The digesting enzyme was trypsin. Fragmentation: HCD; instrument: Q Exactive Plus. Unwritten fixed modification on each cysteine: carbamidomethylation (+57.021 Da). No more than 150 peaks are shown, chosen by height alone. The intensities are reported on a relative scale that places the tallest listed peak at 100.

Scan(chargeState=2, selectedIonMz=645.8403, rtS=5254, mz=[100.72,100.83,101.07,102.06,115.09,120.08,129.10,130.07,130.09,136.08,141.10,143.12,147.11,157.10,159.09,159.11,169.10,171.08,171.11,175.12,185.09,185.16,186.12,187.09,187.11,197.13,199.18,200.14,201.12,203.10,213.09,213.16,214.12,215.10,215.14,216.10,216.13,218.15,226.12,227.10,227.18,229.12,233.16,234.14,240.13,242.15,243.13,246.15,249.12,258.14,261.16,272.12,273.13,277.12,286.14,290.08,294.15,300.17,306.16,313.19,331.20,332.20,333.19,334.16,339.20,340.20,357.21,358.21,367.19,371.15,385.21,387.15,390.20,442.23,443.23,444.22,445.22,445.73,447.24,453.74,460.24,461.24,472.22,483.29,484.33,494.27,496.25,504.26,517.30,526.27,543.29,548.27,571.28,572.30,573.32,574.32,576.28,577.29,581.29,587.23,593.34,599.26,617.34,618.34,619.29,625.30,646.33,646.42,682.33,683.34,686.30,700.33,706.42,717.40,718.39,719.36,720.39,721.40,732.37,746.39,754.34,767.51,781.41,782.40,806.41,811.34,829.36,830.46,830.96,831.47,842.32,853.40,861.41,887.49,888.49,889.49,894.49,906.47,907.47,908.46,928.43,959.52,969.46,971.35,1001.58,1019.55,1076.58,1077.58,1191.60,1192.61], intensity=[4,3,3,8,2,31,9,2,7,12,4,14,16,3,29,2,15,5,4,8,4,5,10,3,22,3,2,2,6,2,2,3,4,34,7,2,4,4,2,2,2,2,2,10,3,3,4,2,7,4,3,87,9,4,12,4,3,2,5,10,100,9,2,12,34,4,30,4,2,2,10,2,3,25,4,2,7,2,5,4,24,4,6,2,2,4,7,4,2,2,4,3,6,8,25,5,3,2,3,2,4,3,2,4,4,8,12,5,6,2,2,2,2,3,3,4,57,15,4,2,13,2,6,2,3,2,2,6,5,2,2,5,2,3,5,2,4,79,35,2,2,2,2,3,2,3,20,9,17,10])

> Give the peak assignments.
- y1 +K, 147.11
- y2 +S, 234.14
- y3 +P, 331.20
- y4 +E, 460.24
- y5 +I, 573.32
- y6 +F, 720.39
- y7 +W, 906.47
- y7++, 453.74
- y8 +L, 1019.55
- y9 +G, 1076.58
- y10 +D, 1191.60
- b2 +VD, 215.10
- b3 +G, 272.12
- b4 +L, 385.21
- b5 +W, 571.28
- y1-H2O, 129.10
- y1-NH3, 130.09
- y2-H2O, 216.13
- y3-H2O, 313.19
- y4-H2O, 442.23
- y7-NH3++, 445.22
- b4-H2O, 367.19
- a2, 187.11
- a4, 357.21
- a5, 543.29
- int GL-CO, 143.12
- int PS-CO, 157.10
- int GL, 171.11
- int PS, 185.09
- int EP, 227.10
- int FI-CO, 233.16
- int IE, 243.13
- int FI, 261.16
- int DGL, 286.14
- int LW, 300.17
- int WF-CO, 306.16
- int WF, 334.16
- int FIE, 390.20
- int LWF, 447.24
- int DGLW, 472.22
- int GLWF, 504.26
- int WFIE, 576.28
- imm(E), 102.06
- imm(F), 120.08
- imm(W), 159.09
- b2 iso1, 216.10
- b3 iso1, 273.13
- y3 iso1, 332.20
- a4 iso1, 358.21
- y4-H2O iso1, 443.23
- y7-NH3++ iso1, 445.73
- y4 iso1, 461.24
- y5 iso1, 574.32
- y6 iso1, 721.40
- y7 iso1, 907.47
- y9 iso1, 1077.58
- y10 iso1, 1192.61

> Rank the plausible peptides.
1) VDGLWFIEPSK (prob. 99%)

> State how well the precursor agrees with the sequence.
The calculated m/z is 645.8401, so the error is +0.4 ppm.

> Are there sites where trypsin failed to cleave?
Missed cleavages: none.

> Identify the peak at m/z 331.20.
The ion observed at m/z 331.20 is y3. It represents the last 3 residues (PSK), charge 1+.

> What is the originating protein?
starch synthase (AXG93_4085s1320, A0A176WHZ6), residues 434 to 444.